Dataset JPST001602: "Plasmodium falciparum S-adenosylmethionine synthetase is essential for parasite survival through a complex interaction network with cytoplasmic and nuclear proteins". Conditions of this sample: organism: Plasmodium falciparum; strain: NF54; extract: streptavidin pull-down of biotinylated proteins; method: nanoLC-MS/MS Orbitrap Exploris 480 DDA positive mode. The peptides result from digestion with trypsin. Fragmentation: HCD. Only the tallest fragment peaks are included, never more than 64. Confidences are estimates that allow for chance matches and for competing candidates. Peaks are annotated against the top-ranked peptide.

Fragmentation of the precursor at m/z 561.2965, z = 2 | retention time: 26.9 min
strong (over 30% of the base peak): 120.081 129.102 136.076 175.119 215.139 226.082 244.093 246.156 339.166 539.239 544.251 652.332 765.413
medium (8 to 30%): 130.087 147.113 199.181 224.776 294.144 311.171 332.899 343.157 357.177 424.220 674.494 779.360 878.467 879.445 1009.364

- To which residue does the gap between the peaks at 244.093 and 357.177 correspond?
  It works out to 113.084, which fits leucine or isoleucine (L/I) (residue mass 113.084).

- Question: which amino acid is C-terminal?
  Lysine, i.e. K.

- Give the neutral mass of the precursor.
  1120.578 Da, i.e. (m/z − 1.00728) × 2.

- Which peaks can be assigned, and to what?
  652.332 [y5]; 244.093 [b2]; 129.102 [y1-H2O]; 765.413 [y6]; 226.082 [b2-H2O]; 339.166 [b3-H2O]; 136.076 [imm(Y)]; 424.220 [y3]; 147.113 [y1]; 130.087 [y1-NH3]; 357.177 [b3]

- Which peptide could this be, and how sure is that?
  ENLILDNYK (0.99)

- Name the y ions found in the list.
  y1, y3, y5 and y6.

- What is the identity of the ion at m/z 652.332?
  The signal at m/z 652.332 corresponds to y5, namely the last 5 residues (LDNYK), charge 1+.